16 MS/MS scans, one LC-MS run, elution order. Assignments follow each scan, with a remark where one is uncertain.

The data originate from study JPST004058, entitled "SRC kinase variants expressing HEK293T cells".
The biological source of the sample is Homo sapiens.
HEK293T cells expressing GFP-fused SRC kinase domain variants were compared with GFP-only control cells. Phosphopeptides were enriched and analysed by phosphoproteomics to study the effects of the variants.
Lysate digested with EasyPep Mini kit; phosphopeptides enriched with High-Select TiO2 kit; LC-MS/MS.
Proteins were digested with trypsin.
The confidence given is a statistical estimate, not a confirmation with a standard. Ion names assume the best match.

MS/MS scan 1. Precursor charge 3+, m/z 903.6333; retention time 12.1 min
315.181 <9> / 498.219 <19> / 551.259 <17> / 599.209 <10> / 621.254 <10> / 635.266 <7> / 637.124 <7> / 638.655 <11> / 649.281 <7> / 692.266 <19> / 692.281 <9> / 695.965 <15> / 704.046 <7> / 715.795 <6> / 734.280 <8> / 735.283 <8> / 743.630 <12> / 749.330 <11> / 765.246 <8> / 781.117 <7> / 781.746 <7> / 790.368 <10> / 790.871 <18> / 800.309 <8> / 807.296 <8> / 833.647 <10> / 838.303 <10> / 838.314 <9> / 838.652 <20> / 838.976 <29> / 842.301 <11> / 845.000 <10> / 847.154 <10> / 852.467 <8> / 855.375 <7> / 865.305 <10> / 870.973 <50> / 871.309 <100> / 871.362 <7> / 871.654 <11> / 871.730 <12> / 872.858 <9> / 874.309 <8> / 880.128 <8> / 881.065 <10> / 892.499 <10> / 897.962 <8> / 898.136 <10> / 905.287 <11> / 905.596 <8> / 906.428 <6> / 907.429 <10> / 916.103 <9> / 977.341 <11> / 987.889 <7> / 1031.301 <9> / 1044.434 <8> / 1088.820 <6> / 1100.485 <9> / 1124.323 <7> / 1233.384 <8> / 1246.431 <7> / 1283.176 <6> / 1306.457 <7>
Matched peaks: 1124.32: y_17++, 1100.49: b_9, 1031.30: b_16++, 1088.82: b_17++ +D, 315.18: b_3-H2O, 870.97: precursor-H3PO4+++, 897.96: precursor-NH3+++, 871.31: precursor-H3PO4+++ M+1
Proposed peptide: KGFEEEHKDS(ph)DDDS(ph)S(ph)DDEQEK
Conf.: less likely

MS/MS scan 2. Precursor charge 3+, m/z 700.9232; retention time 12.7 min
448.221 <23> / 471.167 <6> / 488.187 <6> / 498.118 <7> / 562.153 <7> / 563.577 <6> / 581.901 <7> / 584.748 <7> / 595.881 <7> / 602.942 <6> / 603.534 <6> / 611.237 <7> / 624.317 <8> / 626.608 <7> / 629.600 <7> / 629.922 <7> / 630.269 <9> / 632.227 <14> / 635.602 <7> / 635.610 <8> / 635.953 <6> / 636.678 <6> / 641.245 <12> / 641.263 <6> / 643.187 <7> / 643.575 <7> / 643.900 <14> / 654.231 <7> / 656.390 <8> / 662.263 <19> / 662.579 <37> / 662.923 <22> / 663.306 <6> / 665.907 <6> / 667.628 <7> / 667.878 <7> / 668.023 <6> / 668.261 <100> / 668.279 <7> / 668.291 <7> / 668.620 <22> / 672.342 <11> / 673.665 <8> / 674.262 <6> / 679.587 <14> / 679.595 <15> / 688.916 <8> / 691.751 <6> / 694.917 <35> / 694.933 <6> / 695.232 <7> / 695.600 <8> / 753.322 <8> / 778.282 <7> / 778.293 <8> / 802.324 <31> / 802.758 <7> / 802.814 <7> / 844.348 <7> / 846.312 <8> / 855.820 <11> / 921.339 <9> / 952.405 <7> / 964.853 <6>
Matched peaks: 448.22: y_4, 846.31: y_8, 632.23: y_11++ +HS(ph)L, 802.32: y_14++ +PSR, 921.34: y_16++ +GT(ph), 964.85: y_17++ +S, 643.58: y_17+++, 662.58: y_18+++ +G, 498.12: b_5, 488.19: b_9++, 753.32: y_14-H3PO4++, 691.75: b_13-NH3++, 778.28: b_15-H3PO4++, 668.26: precursor-H3PO4+++, 679.59: precursor-CH4SO+++, 694.92: precursor-H2O+++
Proposed peptide: DGSGT(ph)PSRHS(ph)LSGSS(ph)PGM(ox)K
Conf.: less likely
Also possible: DGSGT(ph)PSRHSLS(ph)GSS(ph)PGM(ox)K (less likely); DGSGT(ph)PSRHS(ph)LS(ph)GSSPGM(ox)K (less likely); DGSGT(ph)PSRHS(ph)LSGS(ph)SPGM(ox)K (less likely)
The fragments leave the site open.

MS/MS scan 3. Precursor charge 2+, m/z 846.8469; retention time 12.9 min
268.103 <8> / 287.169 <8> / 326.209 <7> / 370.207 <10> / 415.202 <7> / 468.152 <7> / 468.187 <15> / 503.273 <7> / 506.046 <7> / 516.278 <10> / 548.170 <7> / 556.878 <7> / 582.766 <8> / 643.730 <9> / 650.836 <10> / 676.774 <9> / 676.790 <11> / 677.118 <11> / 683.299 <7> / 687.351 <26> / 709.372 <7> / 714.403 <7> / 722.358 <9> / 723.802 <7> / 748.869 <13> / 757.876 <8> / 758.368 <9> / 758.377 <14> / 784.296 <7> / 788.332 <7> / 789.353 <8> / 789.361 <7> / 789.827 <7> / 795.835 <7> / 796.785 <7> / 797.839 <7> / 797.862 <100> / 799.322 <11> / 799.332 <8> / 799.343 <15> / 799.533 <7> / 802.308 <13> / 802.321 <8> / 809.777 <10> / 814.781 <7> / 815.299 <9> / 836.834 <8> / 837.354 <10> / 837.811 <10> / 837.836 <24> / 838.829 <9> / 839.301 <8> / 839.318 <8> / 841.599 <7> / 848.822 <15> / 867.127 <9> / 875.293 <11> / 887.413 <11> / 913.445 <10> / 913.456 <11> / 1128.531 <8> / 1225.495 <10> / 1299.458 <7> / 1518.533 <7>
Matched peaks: 875.29: y_7, 1225.50: y_10 +PPR, 287.17: b_3 +KGT, 468.19: b_4 +T(ph), 370.21: b_4-H3PO4, 887.41: b_8-H3PO4, 797.86: precursor-H3PO4++, 837.84: precursor-H2O++
Proposed peptide: KGTT(ph)PPRS(ph)PEAS(ph)PK
Conf.: less likely

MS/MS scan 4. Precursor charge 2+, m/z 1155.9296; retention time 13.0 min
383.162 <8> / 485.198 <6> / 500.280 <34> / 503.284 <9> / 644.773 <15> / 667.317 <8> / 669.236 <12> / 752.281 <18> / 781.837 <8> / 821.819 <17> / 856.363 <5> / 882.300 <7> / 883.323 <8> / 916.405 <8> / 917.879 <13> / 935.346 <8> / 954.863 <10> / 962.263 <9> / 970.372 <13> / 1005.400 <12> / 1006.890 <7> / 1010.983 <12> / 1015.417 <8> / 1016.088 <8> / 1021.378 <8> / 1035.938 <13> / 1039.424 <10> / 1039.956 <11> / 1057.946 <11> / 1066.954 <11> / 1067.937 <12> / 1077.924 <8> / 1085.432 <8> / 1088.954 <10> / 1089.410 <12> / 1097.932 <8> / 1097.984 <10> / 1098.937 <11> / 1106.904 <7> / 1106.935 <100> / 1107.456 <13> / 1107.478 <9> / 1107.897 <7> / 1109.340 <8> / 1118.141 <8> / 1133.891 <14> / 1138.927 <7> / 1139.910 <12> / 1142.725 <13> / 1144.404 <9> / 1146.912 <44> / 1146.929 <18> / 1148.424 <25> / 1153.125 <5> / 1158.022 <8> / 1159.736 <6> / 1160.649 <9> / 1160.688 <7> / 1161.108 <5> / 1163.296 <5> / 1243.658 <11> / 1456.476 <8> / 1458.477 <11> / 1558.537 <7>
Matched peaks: 500.28: y_4, 970.37: y_8, 821.82: y_13++, 669.24: b_6, 1456.48: b_12, 1039.42: y_9-H3PO4, 383.16: b_4-H2O, 485.20: b_5-NH3, 1106.94: precursor-H3PO4++, 1146.91: precursor-H2O++
Proposed peptide: GQSQTS(ph)PDHRS(ph)DTSS(ph)PEVR
Conf.: less likely
Also possible: GQSQTS(ph)PDHRS(ph)DTS(ph)SPEVR (less likely)
The fragments leave the site open.

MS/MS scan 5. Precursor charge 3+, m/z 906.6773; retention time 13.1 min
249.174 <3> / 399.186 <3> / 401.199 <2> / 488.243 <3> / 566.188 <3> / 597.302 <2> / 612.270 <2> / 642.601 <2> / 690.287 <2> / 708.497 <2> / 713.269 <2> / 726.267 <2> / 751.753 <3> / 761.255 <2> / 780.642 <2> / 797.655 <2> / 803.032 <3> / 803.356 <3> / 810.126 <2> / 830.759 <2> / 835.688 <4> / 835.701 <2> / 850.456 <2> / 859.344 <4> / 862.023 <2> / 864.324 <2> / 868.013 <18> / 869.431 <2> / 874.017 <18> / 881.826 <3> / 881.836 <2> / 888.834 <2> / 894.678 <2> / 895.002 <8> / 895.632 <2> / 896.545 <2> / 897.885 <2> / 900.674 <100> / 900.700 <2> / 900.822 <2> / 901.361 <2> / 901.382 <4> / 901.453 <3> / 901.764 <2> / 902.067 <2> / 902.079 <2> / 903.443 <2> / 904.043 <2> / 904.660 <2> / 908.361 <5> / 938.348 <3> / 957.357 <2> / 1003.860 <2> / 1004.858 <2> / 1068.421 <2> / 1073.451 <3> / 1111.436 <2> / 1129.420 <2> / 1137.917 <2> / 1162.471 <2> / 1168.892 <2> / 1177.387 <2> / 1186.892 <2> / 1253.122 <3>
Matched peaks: 1111.44: y_18++, 399.19: b_4-H3PO4, 566.19: b_5-H3PO4, 938.35: b_8-H3PO4, 1177.39: b_19-H2O++, 874.02: precursor-H3PO4+++, 900.67: precursor-H2O+++
Proposed peptide: ETS(ph)VS(ph)KEDTDHEEKAS(ph)NEDVTK
Conf.: less likely
Also possible: ETS(ph)VSKEDTDHEEKAS(ph)NEDVT(ph)K (less likely); ETS(ph)VSKEDT(ph)DHEEKAS(ph)NEDVTK (less likely); ET(ph)SVS(ph)KEDTDHEEKAS(ph)NEDVTK (less likely)
The fragments leave the site open.

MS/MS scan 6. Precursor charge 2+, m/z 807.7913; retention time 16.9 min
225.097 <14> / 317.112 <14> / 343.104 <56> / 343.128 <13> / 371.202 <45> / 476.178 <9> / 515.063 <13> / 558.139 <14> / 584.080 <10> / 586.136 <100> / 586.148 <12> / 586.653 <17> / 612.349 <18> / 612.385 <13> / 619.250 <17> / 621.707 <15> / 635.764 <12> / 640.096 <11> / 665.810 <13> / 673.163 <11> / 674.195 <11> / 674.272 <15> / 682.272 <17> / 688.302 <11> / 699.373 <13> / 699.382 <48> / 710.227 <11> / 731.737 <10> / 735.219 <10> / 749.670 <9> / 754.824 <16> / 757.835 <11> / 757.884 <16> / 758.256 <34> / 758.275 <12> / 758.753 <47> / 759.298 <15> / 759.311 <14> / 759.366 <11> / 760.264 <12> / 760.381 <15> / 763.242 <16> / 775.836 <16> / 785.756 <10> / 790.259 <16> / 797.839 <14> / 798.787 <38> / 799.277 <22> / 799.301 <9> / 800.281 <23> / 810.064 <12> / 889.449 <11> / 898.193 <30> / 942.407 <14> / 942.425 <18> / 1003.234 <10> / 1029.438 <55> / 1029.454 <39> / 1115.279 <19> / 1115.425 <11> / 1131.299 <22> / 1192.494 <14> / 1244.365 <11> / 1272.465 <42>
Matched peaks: 371.20: y_3 +SHK, 612.35: y_5 +QI, 699.38: y_6 +S, 942.41: y_7 +Y(ph), 1029.44: y_8 +S, 1272.47: y_9 +Y(ph), 758.26: y_10++ +Y(ph), 343.10: b_2 +VY(ph), 586.14: b_3 +Y(ph), 673.16: b_4 +S, 1003.23: b_6 +Y(ph)S, 1131.30: b_7 +Q, 1244.37: b_8 +I, 898.19: b_5-H2O, 558.14: a_3, 798.79: precursor-H2O++, 799.28: precursor-NH3++, 225.10: internal SH, 758.75: y_10++ M+1
Proposed peptide: VY(ph)Y(ph)SY(ph)SQISHK
Conf.: almost certain
PTMs: phosphorylation on Y2, phosphorylation on Y3 and phosphorylation on Y5 | Intensity explained: 50% | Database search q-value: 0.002

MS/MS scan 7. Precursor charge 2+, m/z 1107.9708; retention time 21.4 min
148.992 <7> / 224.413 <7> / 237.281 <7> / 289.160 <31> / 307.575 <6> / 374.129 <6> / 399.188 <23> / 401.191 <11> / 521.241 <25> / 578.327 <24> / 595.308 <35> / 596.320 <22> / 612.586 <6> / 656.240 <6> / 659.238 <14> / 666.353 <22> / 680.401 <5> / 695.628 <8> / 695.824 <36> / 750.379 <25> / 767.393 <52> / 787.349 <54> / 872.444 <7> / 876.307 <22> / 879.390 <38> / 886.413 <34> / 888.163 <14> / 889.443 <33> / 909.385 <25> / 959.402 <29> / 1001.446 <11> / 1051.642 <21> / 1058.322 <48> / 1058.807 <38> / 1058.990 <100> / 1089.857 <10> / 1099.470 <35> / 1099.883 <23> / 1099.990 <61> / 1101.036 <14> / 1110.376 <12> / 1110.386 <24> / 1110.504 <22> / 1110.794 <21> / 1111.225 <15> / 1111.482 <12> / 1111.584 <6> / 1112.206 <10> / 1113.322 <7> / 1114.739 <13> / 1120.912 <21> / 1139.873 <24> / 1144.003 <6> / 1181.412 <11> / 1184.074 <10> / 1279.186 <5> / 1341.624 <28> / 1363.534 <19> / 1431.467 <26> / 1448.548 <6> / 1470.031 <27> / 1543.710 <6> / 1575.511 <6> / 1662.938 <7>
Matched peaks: 876.31: y_8, 1448.55: y_14, 959.40: y_19++, 399.19: b_4, 595.31: b_6 +PV, 666.35: b_7 +A, 767.39: b_8 +T, 1058.99: precursor-H3PO4++, 1099.47: precursor-NH3++
Proposed peptide: PAETPVATSPTATDSTSGDS(ph)SR
Conf.: less likely
Also possible: PAETPVATSPTATDSTSGDSS(ph)R (less likely); PAETPVATSPTATDS(ph)TSGDSSR (less likely); PAETPVATSPTATDSTS(ph)GDSSR (less likely)
The fragments leave the site open.

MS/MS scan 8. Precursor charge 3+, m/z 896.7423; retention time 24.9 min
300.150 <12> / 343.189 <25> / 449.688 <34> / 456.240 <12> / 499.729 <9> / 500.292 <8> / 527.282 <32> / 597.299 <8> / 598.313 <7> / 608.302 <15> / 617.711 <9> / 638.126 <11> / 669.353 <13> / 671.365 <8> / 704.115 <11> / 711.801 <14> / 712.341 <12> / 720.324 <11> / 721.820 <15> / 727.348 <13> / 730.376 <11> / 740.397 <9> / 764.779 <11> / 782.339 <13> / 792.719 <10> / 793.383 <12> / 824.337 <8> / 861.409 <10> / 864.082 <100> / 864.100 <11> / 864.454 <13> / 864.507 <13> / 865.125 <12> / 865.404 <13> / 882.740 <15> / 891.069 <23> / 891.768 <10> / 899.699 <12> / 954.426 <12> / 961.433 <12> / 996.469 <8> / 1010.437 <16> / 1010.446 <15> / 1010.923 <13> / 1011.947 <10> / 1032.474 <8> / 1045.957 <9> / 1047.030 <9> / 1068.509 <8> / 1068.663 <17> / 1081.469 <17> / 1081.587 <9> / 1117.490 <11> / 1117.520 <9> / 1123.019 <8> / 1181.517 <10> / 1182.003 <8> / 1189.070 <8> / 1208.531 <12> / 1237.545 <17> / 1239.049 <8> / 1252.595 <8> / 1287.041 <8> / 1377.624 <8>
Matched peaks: 449.69: y_7++, 720.32: y_12++, 1010.44: y_17++, 1045.96: y_18++ +A, 1081.47: y_19++ +A, 1237.55: y_22++ +LQA, 456.24: b_4, 527.28: b_5 +A, 598.31: b_6 +A, 669.35: b_7 +A, 740.40: b_8 +A, 1377.62: b_13, 343.19: y_6-H3PO4++, 711.80: y_12-NH3++, 861.41: y_15-H3PO4++, 961.43: y_17-H3PO4++, 1032.47: y_19-H3PO4++, 1117.52: b_11-NH3, 864.08: precursor-H3PO4+++, 891.07: precursor-NH3+++
Proposed peptide: DVLQAAAAEHQDQGQEVN(deam)GEVRS(ph)R
Conf.: more likely than not

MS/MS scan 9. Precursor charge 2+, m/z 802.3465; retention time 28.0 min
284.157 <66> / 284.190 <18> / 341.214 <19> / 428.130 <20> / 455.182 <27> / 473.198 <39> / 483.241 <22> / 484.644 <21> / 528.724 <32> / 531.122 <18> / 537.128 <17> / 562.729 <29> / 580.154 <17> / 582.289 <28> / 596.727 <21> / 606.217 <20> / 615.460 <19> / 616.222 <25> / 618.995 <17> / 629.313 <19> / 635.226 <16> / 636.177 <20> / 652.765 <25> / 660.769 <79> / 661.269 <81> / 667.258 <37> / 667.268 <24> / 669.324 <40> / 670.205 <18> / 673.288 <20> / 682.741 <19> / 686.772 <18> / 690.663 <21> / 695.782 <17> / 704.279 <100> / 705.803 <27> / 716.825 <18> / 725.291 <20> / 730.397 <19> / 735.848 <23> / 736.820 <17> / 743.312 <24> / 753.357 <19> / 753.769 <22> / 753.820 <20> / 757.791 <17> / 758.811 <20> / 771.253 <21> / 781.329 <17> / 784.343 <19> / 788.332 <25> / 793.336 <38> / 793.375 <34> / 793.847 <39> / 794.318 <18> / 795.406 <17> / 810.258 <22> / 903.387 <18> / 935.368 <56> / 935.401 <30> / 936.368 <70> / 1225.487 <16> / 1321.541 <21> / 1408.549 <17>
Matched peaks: 935.37: y_7, 660.77: y_11++, 704.28: y_12++ +S, 753.82: y_13++ +V, 284.16: b_3 +PVS, 582.29: b_6 +PNS, 669.32: b_7 +S, 616.22: y_4-H2O, 753.36: precursor-H3PO4++, 793.34: precursor-H2O++, 661.27: y_11++ M+1
Proposed peptide: PVSPNSSPFGTDY(ph)R
Conf.: about even
Also possible: PVSPNSSPFGT(ph)DYR (less likely)
The fragments leave the site open.

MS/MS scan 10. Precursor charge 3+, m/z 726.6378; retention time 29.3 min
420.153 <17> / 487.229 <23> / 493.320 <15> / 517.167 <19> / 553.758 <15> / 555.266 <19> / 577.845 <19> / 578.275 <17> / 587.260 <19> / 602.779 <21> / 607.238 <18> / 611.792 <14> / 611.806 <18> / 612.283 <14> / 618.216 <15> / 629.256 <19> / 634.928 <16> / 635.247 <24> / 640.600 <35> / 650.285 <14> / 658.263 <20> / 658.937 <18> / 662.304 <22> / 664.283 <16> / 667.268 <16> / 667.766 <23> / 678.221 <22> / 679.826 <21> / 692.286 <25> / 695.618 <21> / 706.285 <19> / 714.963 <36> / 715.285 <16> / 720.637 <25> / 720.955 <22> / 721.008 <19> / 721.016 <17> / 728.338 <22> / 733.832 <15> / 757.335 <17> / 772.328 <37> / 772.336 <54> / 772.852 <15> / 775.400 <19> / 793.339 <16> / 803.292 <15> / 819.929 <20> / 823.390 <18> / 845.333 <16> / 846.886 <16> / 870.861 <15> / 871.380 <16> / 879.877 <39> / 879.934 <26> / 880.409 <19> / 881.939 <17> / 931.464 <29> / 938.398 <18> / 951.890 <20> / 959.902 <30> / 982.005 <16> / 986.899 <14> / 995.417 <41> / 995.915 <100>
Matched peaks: 667.27: y_10++, 772.34: y_12++ +PL, 879.88: y_14++ +NT, 959.90: y_15++ +C(cam), 995.42: y_16++ +A, 420.15: b_4, 635.25: b_6 +NT, 658.26: y_10-H2O++, 871.38: y_14-NH3++, 986.90: y_16-NH3++, 517.17: b_5-NH3, 618.22: b_6-NH3, 715.29: b_7-NH3, 720.64: precursor-H2O+++, 720.96: precursor-NH3+++, 667.77: y_10++ M+1
Proposed peptide: STAC(cam)NTPLSNFESHQNY(ph)K
Conf.: about even
Also possible: STAC(cam)NTPLSNFES(ph)HQNYK (less likely)
The fragments leave the site open.

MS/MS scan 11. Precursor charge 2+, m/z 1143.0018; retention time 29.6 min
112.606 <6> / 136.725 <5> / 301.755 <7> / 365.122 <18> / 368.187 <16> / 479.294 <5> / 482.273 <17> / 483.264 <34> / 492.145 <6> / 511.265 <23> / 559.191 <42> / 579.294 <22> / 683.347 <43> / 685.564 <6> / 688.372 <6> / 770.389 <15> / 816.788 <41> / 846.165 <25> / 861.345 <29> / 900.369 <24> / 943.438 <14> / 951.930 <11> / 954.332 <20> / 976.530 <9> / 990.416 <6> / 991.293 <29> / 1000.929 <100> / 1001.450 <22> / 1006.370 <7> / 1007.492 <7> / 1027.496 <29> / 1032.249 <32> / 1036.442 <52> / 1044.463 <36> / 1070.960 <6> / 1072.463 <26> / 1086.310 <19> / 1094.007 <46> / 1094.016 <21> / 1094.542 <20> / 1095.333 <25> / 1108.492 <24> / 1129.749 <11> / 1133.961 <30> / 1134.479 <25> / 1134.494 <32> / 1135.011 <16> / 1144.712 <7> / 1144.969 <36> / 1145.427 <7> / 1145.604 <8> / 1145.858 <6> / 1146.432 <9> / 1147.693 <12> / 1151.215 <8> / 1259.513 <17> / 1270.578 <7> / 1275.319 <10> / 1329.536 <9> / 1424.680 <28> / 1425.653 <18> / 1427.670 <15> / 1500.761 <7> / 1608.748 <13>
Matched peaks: 483.26: y_5, 683.35: y_7 +EA, 770.39: y_8 +S, 1027.50: y_10 +AW, 1270.58: y_13 +GDA, 1424.68: y_15 +PG, 1608.75: y_17 +PS, 1000.93: y_21++, 1036.44: y_22++ +A, 861.35: b_10, 1072.46: b_13 +PGG, 1329.54: b_16 +DAA, 951.93: y_21-H3PO4++, 579.29: b_8-H3PO4, 1094.02: precursor-H3PO4++, 1134.49: precursor-NH3++
Proposed peptide: AAAAPGAS(ph)PSPGGDAAWSEAGPGPR
Conf.: highly likely
PTMs: phosphorylation on S8 | Intensity explained: 37% | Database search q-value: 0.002

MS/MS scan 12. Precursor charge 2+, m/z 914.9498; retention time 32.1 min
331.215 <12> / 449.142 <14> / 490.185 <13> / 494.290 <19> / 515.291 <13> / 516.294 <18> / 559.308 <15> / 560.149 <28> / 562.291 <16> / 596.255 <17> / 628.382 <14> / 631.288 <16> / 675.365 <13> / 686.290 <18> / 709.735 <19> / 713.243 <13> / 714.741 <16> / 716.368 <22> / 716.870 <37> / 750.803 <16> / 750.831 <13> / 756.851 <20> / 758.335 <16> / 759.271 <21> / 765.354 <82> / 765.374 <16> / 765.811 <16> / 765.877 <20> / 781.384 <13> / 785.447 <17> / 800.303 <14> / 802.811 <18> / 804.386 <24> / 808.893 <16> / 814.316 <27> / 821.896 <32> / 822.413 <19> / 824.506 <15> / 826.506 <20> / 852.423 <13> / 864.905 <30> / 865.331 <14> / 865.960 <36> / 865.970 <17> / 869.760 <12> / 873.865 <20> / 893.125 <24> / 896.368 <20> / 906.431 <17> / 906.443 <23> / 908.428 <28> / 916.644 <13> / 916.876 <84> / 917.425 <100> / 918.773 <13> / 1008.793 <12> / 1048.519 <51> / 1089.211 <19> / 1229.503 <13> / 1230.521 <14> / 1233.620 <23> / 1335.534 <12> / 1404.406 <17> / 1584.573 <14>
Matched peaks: 515.29: y_4, 628.38: y_5 +L, 824.51: y_7 +PV, 1048.52: y_9 +GS(ph), 765.35: y_14++, 821.90: y_15++ +L, 494.29: b_5, 781.38: b_8 +DGN(deam), 716.37: y_14-H3PO4++, 756.85: y_14-NH3++, 865.96: precursor-H3PO4++, 906.43: precursor-NH3++, 716.87: y_14-H3PO4++ M+1
Proposed peptide: SVLPPDGN(deam)GS(ph)PVLPDKR
Conf.: about even

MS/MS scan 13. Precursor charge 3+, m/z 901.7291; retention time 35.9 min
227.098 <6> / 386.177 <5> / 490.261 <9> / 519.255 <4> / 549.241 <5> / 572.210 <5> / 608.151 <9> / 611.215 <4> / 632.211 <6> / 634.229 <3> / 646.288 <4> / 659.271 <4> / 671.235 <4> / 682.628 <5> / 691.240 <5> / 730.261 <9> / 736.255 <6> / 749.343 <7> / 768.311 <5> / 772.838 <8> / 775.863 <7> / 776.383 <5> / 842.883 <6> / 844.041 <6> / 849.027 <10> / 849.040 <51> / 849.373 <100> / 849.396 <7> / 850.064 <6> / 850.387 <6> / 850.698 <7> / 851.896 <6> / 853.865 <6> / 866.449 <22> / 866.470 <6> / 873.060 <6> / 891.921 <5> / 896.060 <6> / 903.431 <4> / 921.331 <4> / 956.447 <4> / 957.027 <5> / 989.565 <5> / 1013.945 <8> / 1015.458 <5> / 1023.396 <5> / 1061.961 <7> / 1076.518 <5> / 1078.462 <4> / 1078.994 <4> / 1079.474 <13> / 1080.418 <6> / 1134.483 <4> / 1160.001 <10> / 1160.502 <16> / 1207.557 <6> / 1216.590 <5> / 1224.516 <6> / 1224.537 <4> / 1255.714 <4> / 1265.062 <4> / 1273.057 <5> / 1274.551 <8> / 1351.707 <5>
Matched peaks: 519.26: y_4, 866.45: y_7 +PIH, 490.26: y_8++ +I, 775.86: y_12++, 891.92: y_14++ +TM, 956.45: y_15++ +E, 1013.95: y_16++ +D, 1078.46: y_17++ +E, 1160.00: y_18++ +Y, 1224.52: y_19++ +E, 1273.06: y_20++ +P, 849.04: y_20+++, 921.33: b_8, 659.27: b_6-H2O, 896.06: precursor-NH3+++, 849.37: y_20+++ M+1, 1160.50: y_18++ M+1
Proposed peptide: SAPEYEDETMTVY(ph)QIPIHSEQR
Conf.: almost certain
PTMs: phosphorylation on Y13 | Intensity explained: 49% | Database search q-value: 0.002

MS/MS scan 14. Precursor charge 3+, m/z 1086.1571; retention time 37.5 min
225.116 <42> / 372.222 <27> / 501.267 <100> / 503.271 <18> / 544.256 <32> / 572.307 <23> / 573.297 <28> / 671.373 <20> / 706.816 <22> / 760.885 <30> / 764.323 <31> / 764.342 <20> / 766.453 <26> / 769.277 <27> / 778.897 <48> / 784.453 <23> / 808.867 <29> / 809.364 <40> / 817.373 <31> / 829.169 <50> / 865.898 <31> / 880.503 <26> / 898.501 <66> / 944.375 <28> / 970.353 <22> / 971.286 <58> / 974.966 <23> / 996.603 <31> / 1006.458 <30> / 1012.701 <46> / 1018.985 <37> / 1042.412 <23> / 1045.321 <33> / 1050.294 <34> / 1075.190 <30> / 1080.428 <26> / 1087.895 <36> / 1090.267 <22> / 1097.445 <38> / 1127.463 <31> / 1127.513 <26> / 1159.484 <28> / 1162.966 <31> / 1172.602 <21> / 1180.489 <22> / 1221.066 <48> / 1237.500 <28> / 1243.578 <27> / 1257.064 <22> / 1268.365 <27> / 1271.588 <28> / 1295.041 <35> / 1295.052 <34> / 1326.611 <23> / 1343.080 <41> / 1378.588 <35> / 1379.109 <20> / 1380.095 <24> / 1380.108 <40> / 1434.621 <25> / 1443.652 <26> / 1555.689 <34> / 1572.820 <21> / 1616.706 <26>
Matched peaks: 372.22: y_3 +PQK, 501.27: y_4 +E, 572.31: y_5 +A, 671.37: y_6 +V, 784.45: y_7 +L, 898.50: y_8 +N, 1616.71: y_14, 808.87: y_14++, 766.45: y_7-H2O, 880.50: y_8-H2O, 1097.45: b_11-NH3, 809.36: y_14++ M+1
Proposed peptide: TAQQN(deam)GDTPEAQGLDIT(ph)TYGESNLVAEPQK
Conf.: less likely
Also possible: TAQQNGDTPEAQGLDITTY(ph)GESNLVAEPQK at M+1 (less likely); TAQQNGDTPEAQ(deam)GLDIT(ph)TYGESNLVAEPQK (less likely)

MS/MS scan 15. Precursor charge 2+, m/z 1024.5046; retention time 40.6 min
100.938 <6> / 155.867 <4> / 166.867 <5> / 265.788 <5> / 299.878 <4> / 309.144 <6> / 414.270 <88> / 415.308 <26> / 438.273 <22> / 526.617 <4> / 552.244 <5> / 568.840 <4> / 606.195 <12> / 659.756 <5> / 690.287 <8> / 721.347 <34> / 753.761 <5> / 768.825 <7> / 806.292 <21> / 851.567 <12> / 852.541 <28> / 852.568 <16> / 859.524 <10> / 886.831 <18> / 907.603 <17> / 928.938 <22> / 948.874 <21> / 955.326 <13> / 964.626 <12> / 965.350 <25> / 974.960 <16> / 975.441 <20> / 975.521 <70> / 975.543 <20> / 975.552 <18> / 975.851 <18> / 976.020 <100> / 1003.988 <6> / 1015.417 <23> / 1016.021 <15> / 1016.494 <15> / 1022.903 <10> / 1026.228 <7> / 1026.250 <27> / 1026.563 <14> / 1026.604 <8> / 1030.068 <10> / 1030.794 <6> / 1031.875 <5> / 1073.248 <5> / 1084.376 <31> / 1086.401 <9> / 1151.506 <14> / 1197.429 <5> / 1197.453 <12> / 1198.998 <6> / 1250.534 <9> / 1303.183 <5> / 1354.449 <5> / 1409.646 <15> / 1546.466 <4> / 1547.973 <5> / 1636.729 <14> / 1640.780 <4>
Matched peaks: none made
Proposed peptide: unknown

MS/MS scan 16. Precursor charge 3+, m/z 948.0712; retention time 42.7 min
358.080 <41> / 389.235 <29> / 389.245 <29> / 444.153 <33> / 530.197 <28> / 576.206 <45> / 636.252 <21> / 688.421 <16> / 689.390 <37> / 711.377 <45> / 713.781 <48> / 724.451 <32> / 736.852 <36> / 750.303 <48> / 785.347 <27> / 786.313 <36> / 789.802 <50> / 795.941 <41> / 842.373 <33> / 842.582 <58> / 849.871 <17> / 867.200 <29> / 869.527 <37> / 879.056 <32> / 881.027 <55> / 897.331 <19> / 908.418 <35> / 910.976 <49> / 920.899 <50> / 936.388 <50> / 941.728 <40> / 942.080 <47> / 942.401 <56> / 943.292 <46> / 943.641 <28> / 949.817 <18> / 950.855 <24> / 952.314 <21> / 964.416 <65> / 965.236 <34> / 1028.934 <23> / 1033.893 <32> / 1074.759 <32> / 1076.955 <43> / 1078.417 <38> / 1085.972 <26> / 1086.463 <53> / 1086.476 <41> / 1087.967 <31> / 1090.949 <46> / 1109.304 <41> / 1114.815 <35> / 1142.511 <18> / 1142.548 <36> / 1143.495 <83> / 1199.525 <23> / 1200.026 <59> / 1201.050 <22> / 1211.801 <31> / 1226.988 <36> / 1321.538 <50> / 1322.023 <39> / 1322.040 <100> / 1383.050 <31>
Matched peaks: 389.24: y_3 +IEK, 842.37: y_14++, 964.42: y_16++ +DE, 1028.93: y_17++ +E, 1085.97: y_18++ +N, 1142.51: y_19++ +L, 1199.53: y_20++ +N, 881.03: y_21+++ +Y(ph), 444.15: b_3 +SIY(ph), 1033.89: b_16++, 1226.99: b_20++, 1076.96: y_18-H2O++, 897.33: b_7-NH3, 941.73: precursor-H2O+++, 1086.48: y_18++ M+1, 1200.03: y_20++ M+1
Proposed peptide: SIY(ph)NLNEDEELTHY(ph)GQSLADIEK at M+1
Conf.: about even